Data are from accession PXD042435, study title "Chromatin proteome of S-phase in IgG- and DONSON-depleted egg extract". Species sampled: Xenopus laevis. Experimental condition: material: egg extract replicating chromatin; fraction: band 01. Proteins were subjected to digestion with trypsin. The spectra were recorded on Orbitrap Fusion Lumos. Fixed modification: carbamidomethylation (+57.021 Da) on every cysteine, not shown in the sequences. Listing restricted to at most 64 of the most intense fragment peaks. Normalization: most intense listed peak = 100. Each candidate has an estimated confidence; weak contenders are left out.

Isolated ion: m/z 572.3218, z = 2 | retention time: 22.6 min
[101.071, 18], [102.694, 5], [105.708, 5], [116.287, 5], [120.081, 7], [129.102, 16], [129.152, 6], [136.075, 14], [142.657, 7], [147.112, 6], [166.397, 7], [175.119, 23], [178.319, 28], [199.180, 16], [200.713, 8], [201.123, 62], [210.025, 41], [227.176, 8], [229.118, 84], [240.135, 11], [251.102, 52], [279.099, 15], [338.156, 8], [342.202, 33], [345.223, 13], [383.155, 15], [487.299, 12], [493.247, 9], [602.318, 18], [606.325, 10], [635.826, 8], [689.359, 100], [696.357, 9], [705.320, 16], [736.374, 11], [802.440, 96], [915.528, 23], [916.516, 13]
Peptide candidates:
1. DLILSDQALR, near certain, 99%
Formula: C49H86N14O17
Precursor error: -0.4 ppm
Share of listed intensity explained: 57%
Bonds covered: 5 of 9
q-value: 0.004
Precursor neutral mass: 1142.629 Da
Order not shown by the fragments: D1-L2, S5-D6, Q7-L9
Fragment matches: 101.071 = imm Q | 175.119 = y1+ | 199.180 = int(LI-CO) | 201.123 = a2+ | 227.176 = int(LI) | 229.118 = b2+ | 342.202 = b3+ | 487.299 = y4+ | 689.359 = y6+ | 802.440 = y7+ | 915.528 = y8+